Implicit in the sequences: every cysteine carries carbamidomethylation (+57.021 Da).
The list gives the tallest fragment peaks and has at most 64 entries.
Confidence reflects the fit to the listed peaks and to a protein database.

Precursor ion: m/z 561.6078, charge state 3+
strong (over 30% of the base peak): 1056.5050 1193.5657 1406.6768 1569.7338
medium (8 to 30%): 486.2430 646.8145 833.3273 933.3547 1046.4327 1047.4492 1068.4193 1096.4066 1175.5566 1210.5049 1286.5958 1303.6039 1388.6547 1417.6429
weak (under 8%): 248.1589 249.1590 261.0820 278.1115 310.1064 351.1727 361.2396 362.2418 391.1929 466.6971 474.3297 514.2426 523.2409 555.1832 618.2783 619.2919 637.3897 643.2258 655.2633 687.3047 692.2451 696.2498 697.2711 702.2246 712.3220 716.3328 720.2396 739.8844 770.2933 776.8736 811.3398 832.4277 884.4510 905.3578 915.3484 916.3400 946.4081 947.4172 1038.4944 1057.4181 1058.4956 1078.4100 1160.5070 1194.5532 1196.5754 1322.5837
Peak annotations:
248.1589,y_2
361.2396,y_3
474.3297,y_4
637.3897,y_5
884.4510,y_7
1056.5050,y_9
1193.5657,y_10
646.8145,y_11++
1406.6768,y_12
1569.7338,y_13
391.1929,b_3
1046.4327,b_9
1322.5837,b_11
1038.4944,y_9-H2O
1175.5566,y_10-H2O
1388.6547,y_12-H2O
776.8736,y_13-NH3++
1417.6429,b_12-H2O
249.1590,a_2
278.1115,int(YN)
514.2426,int(YNVH)
Sequence: LYNVHGDCSYILTK [99%]
Formula: C75H115N19O23S
Mass error: -7.0 ppm
Bonds covered: 10 of 13
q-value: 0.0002
Protein: Mucin-2 (Muc5b, E9Q5I3)

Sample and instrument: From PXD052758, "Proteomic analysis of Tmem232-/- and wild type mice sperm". The sample analysed here came from Mus musculus. Experimental condition: material: sperm from caudal epididymis; time: 8 weeks old; multiplexed genotypes: Tmem232 knockout and wild type. The protein sample was treated with trypsin for digestion. Recorded on timsTOF Pro. Note that fragments of known charge are reported as if singly charged.